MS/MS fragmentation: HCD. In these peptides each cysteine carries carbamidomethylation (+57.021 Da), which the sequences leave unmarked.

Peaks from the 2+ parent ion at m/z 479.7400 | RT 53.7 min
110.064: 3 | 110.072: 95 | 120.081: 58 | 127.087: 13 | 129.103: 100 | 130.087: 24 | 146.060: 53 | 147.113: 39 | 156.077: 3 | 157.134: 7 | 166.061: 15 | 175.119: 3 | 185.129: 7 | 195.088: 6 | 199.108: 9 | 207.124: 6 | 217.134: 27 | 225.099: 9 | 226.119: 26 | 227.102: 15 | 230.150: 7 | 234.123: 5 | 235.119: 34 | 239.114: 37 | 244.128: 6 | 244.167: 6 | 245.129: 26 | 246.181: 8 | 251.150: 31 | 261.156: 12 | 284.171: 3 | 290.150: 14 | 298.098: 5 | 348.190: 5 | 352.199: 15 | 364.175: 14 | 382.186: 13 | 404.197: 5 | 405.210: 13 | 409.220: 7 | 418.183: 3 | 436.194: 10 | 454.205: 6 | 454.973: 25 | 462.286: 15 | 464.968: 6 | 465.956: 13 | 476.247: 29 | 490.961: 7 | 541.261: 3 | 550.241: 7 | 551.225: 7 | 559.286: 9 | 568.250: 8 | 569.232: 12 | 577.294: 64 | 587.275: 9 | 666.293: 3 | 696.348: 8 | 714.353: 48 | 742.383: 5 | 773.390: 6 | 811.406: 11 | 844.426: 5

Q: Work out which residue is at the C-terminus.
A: Lysine (K).

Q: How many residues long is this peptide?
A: 9 residues in total.

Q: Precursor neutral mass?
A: (m/z − 1.00728) × 2 = 957.465 Da.

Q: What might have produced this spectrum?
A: FPHTAGSNK, 99%

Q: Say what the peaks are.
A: 110.072 is imm(H), 120.081 is imm(F), 129.103 is y1-H2O, 130.087 is y1-NH3, 147.113 is y1, 207.124 is int(PH-CO), 217.134 is a2, 235.119 is int(PH), 239.114 is int(HT), 244.128 is y2-NH3, 245.129 is b2, 261.156 is y2, 348.190 is y3, 364.175 is b3-H2O, 382.186 is b3, 405.210 is y4, 476.247 is y5, 559.286 is y6-H2O, 577.294 is y6, 696.348 is y7-H2O, 714.353 is y7, 811.406 is y8